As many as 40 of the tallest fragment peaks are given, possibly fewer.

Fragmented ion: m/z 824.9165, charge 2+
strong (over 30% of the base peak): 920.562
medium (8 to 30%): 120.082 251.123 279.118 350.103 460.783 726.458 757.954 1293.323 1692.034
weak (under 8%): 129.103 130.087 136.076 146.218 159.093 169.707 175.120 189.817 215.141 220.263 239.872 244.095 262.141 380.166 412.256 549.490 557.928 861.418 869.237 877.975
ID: MFTSM[Oxidation]DPPPVELIR (90%)
Mods: oxidation on M5; Chemical formula: C73H117N17O22S2; Explained intensity: 64%; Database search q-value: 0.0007; Neutral mass: 1647.818 Da
Peak annotations: 175.120 [y1 +R] | 726.458 [y6] | 412.256 [y7^2 +P] | 920.562 [y8 +P] | 460.783 [y8^2] | 279.118 [b2 +MF] | 380.166 [b3 +T] | 251.123 [a2] | 350.103 [int. SM[Oxidation]D] | 120.082 [F immonium]

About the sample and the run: Protein cleavage by trypsin. The peptides were measured on Q Exactive.